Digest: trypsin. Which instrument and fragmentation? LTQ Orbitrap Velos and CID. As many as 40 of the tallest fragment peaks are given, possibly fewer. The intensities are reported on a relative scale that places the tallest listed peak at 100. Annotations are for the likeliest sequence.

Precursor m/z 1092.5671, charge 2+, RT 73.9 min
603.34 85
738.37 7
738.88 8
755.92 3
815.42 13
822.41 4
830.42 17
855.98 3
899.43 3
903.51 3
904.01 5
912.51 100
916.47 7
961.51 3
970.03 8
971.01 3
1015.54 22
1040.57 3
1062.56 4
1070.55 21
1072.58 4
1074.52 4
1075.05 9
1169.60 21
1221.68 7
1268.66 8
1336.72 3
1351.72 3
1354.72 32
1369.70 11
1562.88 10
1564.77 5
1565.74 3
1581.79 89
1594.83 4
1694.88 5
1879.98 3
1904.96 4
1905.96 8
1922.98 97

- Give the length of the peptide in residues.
  Residue count: 19.

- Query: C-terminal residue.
  That is arginine (R).

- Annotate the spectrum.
  603.34 -> y5 | 815.42 -> y7 +PD | 916.47 -> y8 +T | 1015.54 -> y9 +V | 1354.72 -> y12 +PIE | 755.92 -> y13++ +R | 912.51 -> y16++ +LVT | 970.03 -> y17++ +D | 830.42 -> b7 | 1169.60 -> b10 +PIE | 1268.66 -> b11 +V | 1369.70 -> b12 +T | 1581.79 -> b14 +PD | 1694.88 -> b15 +I | 1922.98 -> b17 +ID | 1594.83 -> y14-NH3 | 903.51 -> y16-H2O++ | 961.51 -> y17-NH3++ | 1564.77 -> b14-NH3 | 1904.96 -> b17-H2O | 1905.96 -> b17-NH3 | 904.01 -> y16-H2O++ M+1

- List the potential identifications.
  MNDLVTRPIEVTPDIIDSR
Probability correct: 99%

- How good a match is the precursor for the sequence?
  The calculated m/z equals 1092.5701; accordingly, the error equals -2.7 ppm.

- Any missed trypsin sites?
  There are none.

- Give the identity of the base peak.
  What appears at m/z 912.51 is y16++, namely the last 16 residues (LVTRPIEVTPDIIDSR), charge 2+.

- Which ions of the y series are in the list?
  y5, y7, y8, y9, y12, y13, y16 and y17.